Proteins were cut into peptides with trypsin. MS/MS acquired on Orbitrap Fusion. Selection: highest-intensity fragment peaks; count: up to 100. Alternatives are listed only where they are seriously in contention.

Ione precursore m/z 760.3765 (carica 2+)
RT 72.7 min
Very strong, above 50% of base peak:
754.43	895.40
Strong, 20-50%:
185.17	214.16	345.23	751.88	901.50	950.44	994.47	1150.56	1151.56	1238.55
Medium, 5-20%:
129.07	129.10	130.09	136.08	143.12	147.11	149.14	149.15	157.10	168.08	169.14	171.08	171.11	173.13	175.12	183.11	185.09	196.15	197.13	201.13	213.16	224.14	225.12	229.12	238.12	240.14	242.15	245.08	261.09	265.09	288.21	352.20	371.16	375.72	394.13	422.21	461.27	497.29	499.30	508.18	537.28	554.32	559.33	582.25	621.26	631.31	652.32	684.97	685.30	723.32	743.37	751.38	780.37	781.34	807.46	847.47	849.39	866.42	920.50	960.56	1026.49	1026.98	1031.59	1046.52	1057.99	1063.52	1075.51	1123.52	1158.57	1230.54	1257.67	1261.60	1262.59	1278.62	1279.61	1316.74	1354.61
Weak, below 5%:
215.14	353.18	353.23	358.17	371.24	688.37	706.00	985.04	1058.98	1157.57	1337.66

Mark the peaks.
* 175.12 = y1
* 214.16 = a2
* 224.14 = b2-H2O
* 225.12 = b2-NH3
* 242.15 = b2
* 288.21 = y2
* 345.23 = y3
* 352.20 = b3-H2O
* 353.18 = b3-NH3
* 559.33 = y5
* 688.37 = y6
* 751.38 = precursor-H2O²⁺
* 849.39 = y7
* 950.44 = y8
* 1063.52 = y9
* 1150.56 = y10
* 1151.56 = y10 isotope
* 1261.60 = y11-NH3
* 1278.62 = y11
* 1279.61 = y11 isotope

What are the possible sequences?
* QIQSLTC(+58.01)EVDGLR: 0.99

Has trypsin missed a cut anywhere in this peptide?
No missed cleavages.